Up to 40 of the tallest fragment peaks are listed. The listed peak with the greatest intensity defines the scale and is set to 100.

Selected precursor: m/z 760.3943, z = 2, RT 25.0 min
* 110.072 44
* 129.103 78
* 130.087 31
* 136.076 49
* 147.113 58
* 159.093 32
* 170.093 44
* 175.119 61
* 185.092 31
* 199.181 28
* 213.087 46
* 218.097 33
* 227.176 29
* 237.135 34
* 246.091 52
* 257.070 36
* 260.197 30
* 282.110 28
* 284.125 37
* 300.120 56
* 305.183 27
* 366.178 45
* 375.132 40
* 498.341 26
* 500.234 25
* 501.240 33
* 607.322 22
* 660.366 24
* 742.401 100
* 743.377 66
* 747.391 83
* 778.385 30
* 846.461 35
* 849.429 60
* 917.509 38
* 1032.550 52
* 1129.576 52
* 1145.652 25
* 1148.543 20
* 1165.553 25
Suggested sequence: NMEIN[Deamidated]KEELLGTK (more likely than not, 80%) or none of these (less likely, 20%)
Identified fragments: y1 at 147.113; y3 at 305.183; y9 at 1032.550; y10 at 1145.652; b2 at 246.091; b3 at 375.132; b6^2 at 366.178; y1-H2O at 129.103; y1-NH3 at 130.087; a2 at 218.097

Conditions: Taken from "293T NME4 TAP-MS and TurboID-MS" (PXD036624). Source organism: Homo sapiens. Sample conditions: strain: HEK293T; material: cells; treatment: bait: NME4. The protease here was trypsin. The peptide ions were fragmented by HCD; the mass spectrometer was Q Exactive HF.